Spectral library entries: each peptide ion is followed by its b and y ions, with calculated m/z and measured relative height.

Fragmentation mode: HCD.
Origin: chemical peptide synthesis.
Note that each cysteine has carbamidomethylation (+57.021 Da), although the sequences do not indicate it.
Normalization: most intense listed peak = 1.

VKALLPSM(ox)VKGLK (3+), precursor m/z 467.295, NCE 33
(438.255, 1.000) [y8^2]
(875.502, 0.494) [y8]
(494.797, 0.273) [y9^2]
(228.171, 0.176) [b2]
(147.113, 0.157) [y1]
(778.449, 0.110) [y7]
(317.218, 0.093) [y3]
(299.208, 0.092) [b3]
(586.857, 0.090) [y11^2]
(445.313, 0.086) [y4]
(544.382, 0.078) [y5]
(988.586, 0.054) [y9]
(525.376, 0.052) [b5]
(650.905, 0.047) [y12^2]
(691.417, 0.044) [y6]
(389.728, 0.040) [y7^2]
(412.292, 0.029) [b4]
(551.339, 0.028) [y10^2]
(260.197, 0.019) [y2]
(346.212, 0.017) [y6^2]
(223.160, 0.009) [y4^2]
(856.496, 0.008) [b8]
(1101.670, 0.007) [y10]
(311.718, 0.006) [b6^2]
(159.113, 0.005) [y3^2]
(272.694, 0.005) [y5^2]
(709.461, 0.005) [b7]
(570.844, 0.004) [b11^2]
(955.565, 0.003) [b9]
(1172.707, 0.003) [y11]
(355.234, 0.003) [b7^2]
(542.333, 0.002) [b10^2]

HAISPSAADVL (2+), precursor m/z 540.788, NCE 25
(850.405, 1.000) [b9]
(368.193, 0.233) [b8^2]
(425.706, 0.193) [b9^2]
(664.341, 0.133) [b7]
(949.474, 0.108) [b10]
(231.170, 0.094) [y2]
(593.304, 0.093) [b6]
(332.674, 0.092) [b7^2]
(735.378, 0.078) [b8]
(475.241, 0.075) [b10^2]
(132.102, 0.070) [y1]
(409.219, 0.060) [b4]
(575.304, 0.039) [y6]
(322.187, 0.029) [b3]
(209.103, 0.015) [b2]
(346.197, 0.012) [y3]
(297.156, 0.007) [b6^2]

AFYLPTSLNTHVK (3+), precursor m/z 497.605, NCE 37
(219.113, 1.000) [b2]
(899.495, 0.945) [y8]
(798.447, 0.941) [y7]
(498.777, 0.639) [y9^2]
(996.547, 0.613) [y9]
(383.240, 0.455) [y3]
(147.113, 0.441) [y1]
(382.176, 0.434) [b3]
(598.331, 0.426) [y5]
(484.288, 0.379) [y4]
(192.124, 0.311) [y3^2]
(711.415, 0.259) [y6]
(246.181, 0.222) [y2]
(495.260, 0.073) [b4]

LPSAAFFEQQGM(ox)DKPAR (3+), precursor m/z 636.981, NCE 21
(849.899, 1.000) [y15^2]
(735.346, 0.372) [y12^2]
(898.425, 0.360) [y16^2]
(770.864, 0.290) [y13^2]
(661.812, 0.281) [y11^2]
(806.383, 0.204) [y14^2]
(211.144, 0.178) [b2]
(440.250, 0.089) [b5]
(588.277, 0.081) [y10^2]
(369.213, 0.069) [b4]
(523.756, 0.060) [y9^2]
(236.156, 0.056) [y4^2]
(587.319, 0.052) [b6]
(343.209, 0.039) [y3]
(298.176, 0.038) [b3]
(863.430, 0.037) [b8]
(459.727, 0.027) [y8^2]
(246.156, 0.027) [y2]
(867.911, 0.026) [b16^2]
(832.393, 0.024) [b15^2]
(790.388, 0.023) [y7]
(734.387, 0.021) [b7]
(175.119, 0.018) [y1]

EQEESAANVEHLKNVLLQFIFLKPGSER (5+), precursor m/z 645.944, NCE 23
(597.338, 1.000) [y10^2]
(661.367, 0.672) [y11^2]
(717.909, 0.648) [y12^2]
(523.803, 0.609) [y9^2]
(467.261, 0.536) [y8^2]
(545.268, 0.332) [y5]
(774.451, 0.300) [y13^2]
(258.108, 0.295) [b2]
(756.767, 0.216) [y19^3]
(851.483, 0.208) [y22^3]
(273.138, 0.151) [y5^2]
(827.804, 0.142) [y21^3]
(441.247, 0.141) [y11^3]
(904.173, 0.140) [y24^3]
(478.942, 0.114) [y12^3]
(789.790, 0.111) [y20^3]
(875.162, 0.109) [y23^3]
(398.561, 0.099) [y10^3]
(673.363, 0.085) [y6]
(713.753, 0.066) [y18^3]
(560.273, 0.061) [b15^3]
(337.185, 0.059) [y6^2]
(387.151, 0.053) [b3]
(175.119, 0.040) [y1]

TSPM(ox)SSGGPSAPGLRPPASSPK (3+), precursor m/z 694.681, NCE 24
(825.434, 1.000) [y18^2]
(738.402, 0.813) [y16^2]
(947.478, 0.577) [y20^2]
(781.918, 0.483) [y17^2]
(709.891, 0.300) [y15^2]
(681.380, 0.258) [y14^2]
(898.952, 0.228) [y19^2]
(189.087, 0.196) [b2]
(553.819, 0.169) [y11^2]
(433.175, 0.100) [b4]
(607.239, 0.069) [b6]
(244.166, 0.043) [y2]
(520.207, 0.042) [b5]
(1106.632, 0.042) [y11]
(721.282, 0.038) [b8]
(589.338, 0.024) [y12^2]
(976.404, 0.023) [b11]
(664.261, 0.022) [b7]
(147.113, 0.018) [y1]

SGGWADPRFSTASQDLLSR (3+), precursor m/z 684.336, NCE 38
(739.392, 1.000) [y13^2]
(488.319, 0.933) [y4]
(925.463, 0.820) [y16^2]
(175.119, 0.617) [y1]
(603.346, 0.451) [y5]
(818.437, 0.420) [y7]
(731.405, 0.363) [y6]
(375.235, 0.278) [y3]
(889.474, 0.203) [y8]
(1061.480, 0.175) [b10]
(262.151, 0.163) [y2]
(1224.622, 0.146) [y11]
(1077.553, 0.107) [y10]
(145.061, 0.052) [b2]
(202.082, 0.041) [b3]

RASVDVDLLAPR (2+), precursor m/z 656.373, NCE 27
(569.377, 1.000) [y5]
(743.368, 0.934) [b7]
(529.273, 0.500) [b5]
(783.472, 0.428) [y7]
(1040.573, 0.214) [b10]
(1155.637, 0.116) [y11]
(272.172, 0.102) [y2]
(175.119, 0.080) [y1]
(969.536, 0.079) [b9]
(485.272, 0.043) [b9^2]
(343.209, 0.042) [y3]
(628.341, 0.042) [b6]
(428.730, 0.037) [b8^2]
(1137.626, 0.033) [b11]
(684.404, 0.031) [y6]
(898.499, 0.024) [y8]
(456.293, 0.022) [y4]
(414.246, 0.020) [b4]
(228.146, 0.019) [b2]
(997.568, 0.017) [y9]

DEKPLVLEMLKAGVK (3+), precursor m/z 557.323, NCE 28
(649.399, 1.000) [y12^2]
(682.377, 0.256) [b6]
(713.447, 0.220) [y13^2]
(746.459, 0.178) [y7]
(615.419, 0.157) [y6]
(875.502, 0.154) [y8]
(502.335, 0.136) [y5]
(494.797, 0.127) [y9^2]
(374.240, 0.117) [y4]
(373.733, 0.117) [y7^2]
(147.113, 0.105) [y1]
(583.309, 0.100) [b5]
(438.255, 0.085) [y8^2]
(795.461, 0.085) [b7]
(924.504, 0.083) [b8]
(245.077, 0.083) [b2]
(462.755, 0.064) [b8^2]
(988.586, 0.062) [y9]
(544.331, 0.050) [y10^2]
(762.429, 0.041) [b14^2]
(600.873, 0.036) [y11^2]
(373.172, 0.032) [b3]
(398.234, 0.028) [b7^2]
(684.384, 0.027) [b12^2]
(308.213, 0.024) [y6^2]
(712.895, 0.023) [b13^2]
(1055.544, 0.023) [b9]
(1087.654, 0.020) [y10]
(303.203, 0.020) [y3]
(1168.628, 0.019) [b10]
(528.276, 0.017) [b9^2]
(341.692, 0.015) [b6^2]
(777.968, 0.013) [y14^2]
(246.181, 0.012) [y2]
(251.671, 0.007) [y5^2]
(470.225, 0.006) [b4]

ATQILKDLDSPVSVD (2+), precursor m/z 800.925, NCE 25
(1085.584, 1.000) [b10]
(516.266, 0.779) [y5]
(414.235, 0.486) [b4]
(1281.705, 0.482) [b12]
(998.552, 0.474) [b9]
(320.145, 0.459) [y3]
(591.822, 0.442) [b11^2]
(684.872, 0.419) [b13^2]
(233.113, 0.393) [y2]
(527.319, 0.387) [b5]
(641.356, 0.377) [b12^2]
(301.151, 0.362) [b3]
(603.298, 0.271) [y6]
(883.525, 0.242) [b8]
(543.295, 0.204) [b10^2]
(1074.531, 0.151) [y10]
(1368.737, 0.144) [b13]
(1187.615, 0.139) [y11]
(770.441, 0.087) [b7]
(1300.699, 0.073) [y12]
(655.414, 0.064) [b6]
(734.406, 0.049) [b14^2]
(173.092, 0.046) [b2]
(419.214, 0.026) [y4]
(718.325, 0.025) [y7]
(946.436, 0.022) [y9]
(134.045, 0.019) [y1]
(714.883, 0.014) [y13^2]
(499.779, 0.010) [b9^2]